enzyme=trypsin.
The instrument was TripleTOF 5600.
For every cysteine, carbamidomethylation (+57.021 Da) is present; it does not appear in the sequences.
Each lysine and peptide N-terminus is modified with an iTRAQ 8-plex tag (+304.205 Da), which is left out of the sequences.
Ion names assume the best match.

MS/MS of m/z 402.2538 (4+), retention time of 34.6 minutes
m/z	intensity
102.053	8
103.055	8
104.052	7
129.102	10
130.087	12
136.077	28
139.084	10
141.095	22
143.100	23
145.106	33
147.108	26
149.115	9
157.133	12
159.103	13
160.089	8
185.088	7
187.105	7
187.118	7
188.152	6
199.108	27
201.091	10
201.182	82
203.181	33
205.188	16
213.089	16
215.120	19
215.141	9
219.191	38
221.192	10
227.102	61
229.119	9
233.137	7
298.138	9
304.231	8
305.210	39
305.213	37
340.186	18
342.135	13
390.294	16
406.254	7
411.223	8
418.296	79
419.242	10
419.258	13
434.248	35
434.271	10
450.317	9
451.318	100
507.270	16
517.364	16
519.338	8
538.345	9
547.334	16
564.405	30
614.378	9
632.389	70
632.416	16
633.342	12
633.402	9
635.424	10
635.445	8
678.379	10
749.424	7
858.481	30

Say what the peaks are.
m/z 305.213: tag ion
m/z 340.186: internal PEI
m/z 411.223: internal PEIA
m/z 418.296: b1
m/z 451.318: y1
m/z 517.364: b2
m/z 564.405: y2
m/z 614.378: b3-H2O
m/z 632.389: b3
m/z 635.445: y3
m/z 858.481: b5

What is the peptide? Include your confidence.
IVDPEIALK
Confidence: high
Close rivals: nothing close

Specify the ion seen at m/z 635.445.
m/z 635.445 = y3; the last 3 residues (ALK), charge 1+.

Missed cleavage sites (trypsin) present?
No.

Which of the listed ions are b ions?
b1, b2, b3 and b5.

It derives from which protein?
Cleavage stimulation factor subunit 2 (Cstf2, Q8BIQ5), residues 181 to 189.